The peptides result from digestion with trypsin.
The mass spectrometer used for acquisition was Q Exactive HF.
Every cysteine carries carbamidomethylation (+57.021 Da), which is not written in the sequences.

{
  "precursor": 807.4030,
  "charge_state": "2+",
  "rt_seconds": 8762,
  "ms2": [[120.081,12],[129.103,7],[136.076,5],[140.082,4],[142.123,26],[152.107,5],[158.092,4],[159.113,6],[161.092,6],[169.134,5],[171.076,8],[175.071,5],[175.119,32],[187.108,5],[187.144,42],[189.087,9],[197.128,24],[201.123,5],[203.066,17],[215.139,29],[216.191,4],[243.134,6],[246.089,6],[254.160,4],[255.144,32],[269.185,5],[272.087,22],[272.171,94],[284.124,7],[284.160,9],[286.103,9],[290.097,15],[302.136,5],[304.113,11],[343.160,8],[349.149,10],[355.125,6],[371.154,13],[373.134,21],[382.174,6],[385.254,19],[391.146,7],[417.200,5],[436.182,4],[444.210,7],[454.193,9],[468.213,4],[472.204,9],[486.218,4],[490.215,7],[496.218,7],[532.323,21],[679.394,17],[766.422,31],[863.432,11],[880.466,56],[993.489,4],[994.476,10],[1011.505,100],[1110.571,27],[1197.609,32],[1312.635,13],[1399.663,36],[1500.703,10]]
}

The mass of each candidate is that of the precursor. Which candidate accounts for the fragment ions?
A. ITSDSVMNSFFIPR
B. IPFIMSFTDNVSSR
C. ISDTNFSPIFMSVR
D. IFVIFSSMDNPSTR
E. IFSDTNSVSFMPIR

A, sequence ITSDSVMNSFFIPR.

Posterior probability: 0.99
Peak assignments:
| m/z | ion |
|---|---|
| 1011.505 | y8 |
| 272.171 | y2 |
| 880.466 | y7 |
| 187.144 | a2 |
| 1399.663 | y12 |
| 1197.609 | y10 |
| 175.119 | y1 |
| 255.144 | y2-NH3 |
| 766.422 | y6 |
| 215.139 | b2 |
| 1110.571 | y9 |
| 197.128 | b2-H2O |
| 272.087 | SDS-H2O internal |
| 532.323 | y4 |
| 385.254 | y3 |
| 679.394 | y5 |
| 203.066 | SD internal |
| 290.097 | SDS internal |
| 1312.635 | y11 |
| 120.081 | Imm-F |
| 863.432 | y7-NH3 |
| 304.113 | TSD internal |
| 994.476 | y8-NH3 |
| 349.149 | NSF internal |
| 1500.703 | y13 |
| 189.087 | TS internal |
| 286.103 | TSD-H2O internal |
| 284.160 | b3-H2O |
| 171.076 | TS-H2O internal |
| 284.124 | DSV-H2O internal |
| 496.218 | NSFF internal |
| 391.146 | TSDS internal |
| 382.174 | SFF internal |
| 161.092 | TS-CO internal |
| 159.113 | SV-CO internal |
| 246.089 | MN internal |
| 417.200 | b4 |
| 175.071 | SD-CO internal |
| 302.136 | DSV internal |
| 187.108 | SV internal |
| 993.489 | y8-H2O |
| 158.092 | y1-NH3 |
| 254.160 | y2-H2O |
| 486.218 | b5-H2O |